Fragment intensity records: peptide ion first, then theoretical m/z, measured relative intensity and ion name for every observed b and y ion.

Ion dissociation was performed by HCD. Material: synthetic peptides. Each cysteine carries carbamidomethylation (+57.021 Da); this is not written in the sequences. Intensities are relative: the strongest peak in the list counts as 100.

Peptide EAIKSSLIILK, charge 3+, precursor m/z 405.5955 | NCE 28
147.113 61 y_1
187.144 6 y_3^2
201.087 3 b_2
243.686 13 y_4^2
260.197 94 y_2
300.228 2 y_5^2
314.171 1 b_3
343.744 1 y_6^2
373.281 100 y_3
451.308 15 y_8^2
486.365 76 y_4
507.850 4 y_9^2
543.368 3 y_10^2
599.449 9 y_5
616.330 3 b_6
686.481 3 y_6
729.414 4 b_7
773.513 12 y_7
842.498 1 b_8
901.608 3 y_8

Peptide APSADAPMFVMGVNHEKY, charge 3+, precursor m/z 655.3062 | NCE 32
169.097 48 b_2
182.081 20 y_1
220.113 2 y_3^2
256.129 29 b_3
288.642 3 y_4^2
310.176 23 y_2
327.166 7 b_4
345.664 5 y_5^2
395.198 14 y_6^2
423.709 13 y_7^2
439.219 13 y_3
442.193 50 b_5
489.229 33 y_8^2
513.230 43 b_6
538.763 11 y_9^2
576.278 25 y_4
610.283 12 b_7
612.298 10 y_10^2
677.818 3 y_11^2
690.321 33 y_5
726.344 58 y_12^2
741.324 60 b_8
761.863 13 y_13^2
763.350 3 b_15^2
789.389 15 y_6
819.376 11 y_14^2
846.410 100 y_7
854.895 10 y_15^2
888.392 42 b_9
898.411 17 y_16^2
946.937 2 y_17^2
977.451 96 y_8
987.460 14 b_10
1076.519 34 y_9
1175.522 1 b_12
1223.588 20 y_10
1354.628 6 y_11
1451.681 14 y_12

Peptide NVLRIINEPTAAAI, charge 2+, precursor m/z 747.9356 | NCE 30
132.102 14 y_1
203.139 30 y_2
214.119 27 b_2
274.176 6 y_3
327.203 5 b_3
345.213 3 y_4
476.782 26 b_8^2
483.304 12 b_4
525.309 12 b_9^2
543.314 19 y_6
575.833 36 b_10^2
596.388 10 b_5
611.351 22 b_11^2
646.870 22 b_12^2
672.356 1 y_7
682.388 2 b_13^2
709.472 39 b_6
823.515 28 b_7
952.557 100 b_8
1049.610 1 b_9
1150.658 12 b_10
1168.668 2 y_11
1221.695 18 b_11
1281.753 4 y_12
1292.732 16 b_12
1363.769 5 b_13